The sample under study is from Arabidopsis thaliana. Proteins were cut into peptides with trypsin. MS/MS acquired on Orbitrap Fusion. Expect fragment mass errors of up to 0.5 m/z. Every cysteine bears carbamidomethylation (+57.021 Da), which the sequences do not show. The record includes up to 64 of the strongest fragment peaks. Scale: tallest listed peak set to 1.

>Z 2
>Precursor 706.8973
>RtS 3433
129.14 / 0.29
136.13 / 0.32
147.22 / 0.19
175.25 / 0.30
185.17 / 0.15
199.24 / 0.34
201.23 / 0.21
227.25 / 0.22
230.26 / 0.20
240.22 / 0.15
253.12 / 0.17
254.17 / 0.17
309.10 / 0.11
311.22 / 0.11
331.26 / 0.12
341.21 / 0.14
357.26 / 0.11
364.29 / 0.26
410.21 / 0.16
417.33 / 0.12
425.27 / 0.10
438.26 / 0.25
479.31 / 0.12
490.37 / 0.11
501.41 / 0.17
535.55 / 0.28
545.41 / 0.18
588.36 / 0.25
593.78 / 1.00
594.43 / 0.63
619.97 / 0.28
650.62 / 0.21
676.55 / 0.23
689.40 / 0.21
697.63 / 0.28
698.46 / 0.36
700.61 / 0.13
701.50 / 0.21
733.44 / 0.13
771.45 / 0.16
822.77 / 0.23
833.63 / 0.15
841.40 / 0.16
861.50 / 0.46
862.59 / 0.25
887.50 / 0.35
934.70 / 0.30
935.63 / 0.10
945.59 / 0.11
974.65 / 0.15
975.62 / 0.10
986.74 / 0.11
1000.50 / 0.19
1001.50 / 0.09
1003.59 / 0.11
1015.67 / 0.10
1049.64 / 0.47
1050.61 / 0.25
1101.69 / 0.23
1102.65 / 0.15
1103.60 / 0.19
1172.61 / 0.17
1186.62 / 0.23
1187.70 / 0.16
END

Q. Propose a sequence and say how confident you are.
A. LLHDYLLQIER 99%

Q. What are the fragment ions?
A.
175.25  y1
417.33  y3
545.41  y4
771.45  y6
934.70  y7
1049.64  y8
1186.62  y9
593.78  y9(2+)
650.62  y10(2+)
227.25  b2
364.29  b3
479.31  b4
199.24  a2
136.13  imm(Y)
935.63  y7 isotope
1050.61  y8 isotope
1187.70  y9 isotope